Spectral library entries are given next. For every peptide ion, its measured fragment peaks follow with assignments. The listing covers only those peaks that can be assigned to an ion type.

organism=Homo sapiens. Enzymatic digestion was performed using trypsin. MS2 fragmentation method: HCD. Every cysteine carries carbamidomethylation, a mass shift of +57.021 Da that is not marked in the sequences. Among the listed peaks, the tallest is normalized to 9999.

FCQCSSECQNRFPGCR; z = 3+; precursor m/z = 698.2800
280.112(714) <a2> / 289.097(607) <int. CQ> / 308.107(2237) <b2> / 436.163(145) <b3> / 472.197(187) <y4-NH3>
489.225(1091) <y4> / 517.754(137) <y8^2+> / 597.764(1279) <y9^2+> / 636.293(334) <y5> / 649.256(1181) <y15^3+>
662.284(846) <y10^2+> / 705.801(2300) <y11^2+> / 740.322(177) <y12-H2O^2+> / 740.806(166) <y12-NH3^2+> / 749.320(4318) <y12^2+>
820.338(322) <y13-H2O^2+> / 820.826(193) <y13-NH3^2+> / 829.333(7550) <y13^2+> / 884.358(954) <y14-H2O^2+> / 884.850(3696) <y14-NH3^2+>
893.363(9999) <y14^2+> / 973.373(1383) <y15^2+>
ID confidence: secure, 99%

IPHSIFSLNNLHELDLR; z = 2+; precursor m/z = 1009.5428
110.072(1064) <H immonium> / 158.092(114) <y1-NH3> / 175.119(1082) <y1> / 183.149(223) <a2> / 207.087(311) <int. HS-H2O>
211.144(225) <b2> / 225.098(964) <int. HS> / 235.119(837) <int. PH> / 271.176(344) <y2-NH3> / 288.203(9999) <y2>
320.172(316) <int. HSI-H2O> / 322.150(104) <int. PHS> / 330.192(914) <b3-H2O> / 338.182(659) <int. HSI> / 348.202(963) <b3>
403.230(878) <y3> / 417.224(478) <b4-H2O> / 435.235(679) <b4> / 485.251(311) <int. HSIF> / 516.314(1075) <y4>
520.322(377) <a5> / 530.308(944) <b5-H2O> / 548.318(1100) <b5> / 582.304(228) <int. PHSIF> / 645.356(1083) <y5>
677.376(244) <b6-H2O> / 695.387(767) <b6> / 764.408(304) <b7-H2O> / 782.415(1564) <b7> / 877.487(233) <b8-H2O>
895.970(682) <y15-NH3^2+> / 904.476(3020) <y15^2+> / 944.492(188) <y16-NH3^2+> / 953.000(438) <y16^2+> / 953.496(561) <y16^2+ M+1>
1001.038(1052) <precursor-NH3^2+> / 1123.585(1286) <b10> / 1236.676(727) <b11> / 1323.699(953) <y11> / 1470.764(1474) <y12>
1502.765(317) <b13> / 1583.857(321) <y13> / 1670.870(339) <y14> / 1730.876(556) <b15> / 1731.881(729) <b15 M+1>
ID confidence: secure, 99%